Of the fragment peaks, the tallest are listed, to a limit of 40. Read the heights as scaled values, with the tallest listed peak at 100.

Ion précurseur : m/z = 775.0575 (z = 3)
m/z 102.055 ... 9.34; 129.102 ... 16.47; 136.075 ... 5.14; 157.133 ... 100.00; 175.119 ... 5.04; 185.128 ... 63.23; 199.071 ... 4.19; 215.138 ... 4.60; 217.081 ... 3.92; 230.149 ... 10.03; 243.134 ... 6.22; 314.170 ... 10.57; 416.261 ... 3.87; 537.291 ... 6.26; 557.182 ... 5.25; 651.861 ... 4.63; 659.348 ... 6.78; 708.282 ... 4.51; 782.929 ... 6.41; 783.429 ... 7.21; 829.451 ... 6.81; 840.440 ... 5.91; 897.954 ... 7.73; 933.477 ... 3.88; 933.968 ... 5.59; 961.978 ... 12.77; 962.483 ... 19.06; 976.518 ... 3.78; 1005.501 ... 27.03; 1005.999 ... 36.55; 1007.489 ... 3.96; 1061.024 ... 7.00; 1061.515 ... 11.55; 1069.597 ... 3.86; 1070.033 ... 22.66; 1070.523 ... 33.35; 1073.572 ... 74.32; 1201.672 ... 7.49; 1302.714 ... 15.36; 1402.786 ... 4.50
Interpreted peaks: 175.119 is y1 +R, 416.261 is y4 +LGA, 659.348 is y6 +NE, 829.451 is y8 +GI, 976.518 is y9 +F, 1073.572 is y10 +P, 537.291 is y10^2+, 1201.672 is y11 +K, 1302.714 is y12 +T, 651.861 is y12^2+, 782.929 is y14^2+ +YV, 840.440 is y15^2+ +D, 897.954 is y16^2+ +D, 933.477 is y17^2+ +A, 961.978 is y18^2+ +G, 1005.501 is y19^2+ +S, 185.128 is b2 +AL, 314.170 is b3 +E, 1061.024 is y20-H2O^2+, 1061.515 is y20-NH3^2+, 157.133 is a2, 199.071 is internal-ES-H2O, 215.138 is internal-LE-CO, 217.081 is internal-ES, 230.149 is internal-TK, 243.134 is internal-LE, 102.055 is immonium E, 136.075 is immonium Y, 783.429 is y14^2+ M+1, 962.483 is y18^2+ M+1, 1005.999 is y19^2+ M+1
Candidate: ALESGADDYVTKPFGINELGAR, almost certain
PTMs: none | Formula: C102H159N27O35 | Mass error: +0.6 ppm | Intensity explained: 83% | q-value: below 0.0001

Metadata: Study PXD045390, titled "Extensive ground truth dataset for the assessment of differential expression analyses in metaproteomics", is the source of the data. The digesting enzyme was trypsin. Acquisition details: instrument Orbitrap Exploris 480, fragmentation HCD.